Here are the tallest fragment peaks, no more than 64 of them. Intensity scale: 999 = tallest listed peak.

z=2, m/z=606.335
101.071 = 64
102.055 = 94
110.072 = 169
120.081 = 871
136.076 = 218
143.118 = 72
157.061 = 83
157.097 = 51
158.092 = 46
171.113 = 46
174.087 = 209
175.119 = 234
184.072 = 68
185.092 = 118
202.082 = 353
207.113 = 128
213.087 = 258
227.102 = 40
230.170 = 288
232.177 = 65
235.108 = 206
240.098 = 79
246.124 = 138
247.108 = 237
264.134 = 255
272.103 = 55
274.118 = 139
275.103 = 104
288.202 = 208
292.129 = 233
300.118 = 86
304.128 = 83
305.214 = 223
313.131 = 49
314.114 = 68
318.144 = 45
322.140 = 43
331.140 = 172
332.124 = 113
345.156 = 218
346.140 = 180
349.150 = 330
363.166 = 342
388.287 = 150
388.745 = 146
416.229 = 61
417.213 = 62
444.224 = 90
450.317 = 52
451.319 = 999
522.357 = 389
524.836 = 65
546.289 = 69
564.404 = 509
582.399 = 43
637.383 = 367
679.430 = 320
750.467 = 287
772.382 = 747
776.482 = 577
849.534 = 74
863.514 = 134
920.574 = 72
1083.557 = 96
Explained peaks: 451.319: y1 | 564.404: y2 | 679.430: y3 | 776.482: y4 | 388.745: y4++ | 863.514: y5 | 202.082: b2 | 349.150: b3 | 184.072: b2-H2O | 331.140: b3-H2O | 332.124: b3-NH3 | 174.087: a2 | 300.118: internal-SPD | 304.128: internal-SFS-H2O | 322.140: internal-SFS | 120.081: imm F | 305.214: whole tag
Suggested sequence: NSFSPDLK(+304.21) [99%]
PTMs: a TMTpro tag on K8 | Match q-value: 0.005 | Order not fixed by the main ion series: N1-S2

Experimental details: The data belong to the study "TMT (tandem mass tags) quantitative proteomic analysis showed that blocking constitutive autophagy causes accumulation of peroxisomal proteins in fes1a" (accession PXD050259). The analysed material came from Arabidopsis thaliana. Sample conditions: material: seedlings; medium: MS solid medium. Enzyme used for proteolysis: trypsin. MS/MS on Q Exactive HF, fragmentation by HCD.